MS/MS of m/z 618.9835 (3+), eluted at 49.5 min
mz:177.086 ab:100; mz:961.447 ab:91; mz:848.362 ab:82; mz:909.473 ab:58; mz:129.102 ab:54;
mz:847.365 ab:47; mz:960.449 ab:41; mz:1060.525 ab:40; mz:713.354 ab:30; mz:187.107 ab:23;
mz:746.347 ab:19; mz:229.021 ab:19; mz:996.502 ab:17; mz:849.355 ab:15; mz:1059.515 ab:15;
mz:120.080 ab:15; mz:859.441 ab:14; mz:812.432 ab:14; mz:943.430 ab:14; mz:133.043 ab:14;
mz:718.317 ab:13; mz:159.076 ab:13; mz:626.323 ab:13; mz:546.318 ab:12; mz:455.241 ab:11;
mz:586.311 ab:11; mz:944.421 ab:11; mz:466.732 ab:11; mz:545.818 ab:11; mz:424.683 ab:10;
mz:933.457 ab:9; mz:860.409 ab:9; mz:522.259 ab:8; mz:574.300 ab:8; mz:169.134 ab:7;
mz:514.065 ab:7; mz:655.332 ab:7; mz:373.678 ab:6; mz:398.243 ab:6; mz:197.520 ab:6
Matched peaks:
133.043,imm(C(cam))
373.678,b7^2+
455.241,y9^2+
522.259,b10^2+
586.311,b6
626.323,y6
655.332,b13-NH3^2+
713.354,y7
746.347,b7
812.432,y8
859.441,b8
909.473,y9
996.502,y10
Putative peptide: KAASVEC[Carbamidomethyl]ISPVSPRAPDA
Reliability: 90%
Modified residues: carbamidomethylation on C7 | Elemental formula: C78H131N23O27S | Calculated monoisotopic mass: 1853.9305 Da | Share of listed intensity explained: 24% | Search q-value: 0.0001 | Protein match: SHC-transforming protein 3 (SHC3, Q92529) | Position in protein: 471-488 | Protein's organism: Homo sapiens | Precursor neutral mass: 1853.929 Da

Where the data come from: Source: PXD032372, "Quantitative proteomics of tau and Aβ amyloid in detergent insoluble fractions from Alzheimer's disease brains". The specimen is from Homo sapiens. Experimental condition: material: frontal cortex; clinical group: Alzheimer's disease. Digestion protease: Lys-N. Instrument and fragmentation method: Orbitrap Eclipse, HCD.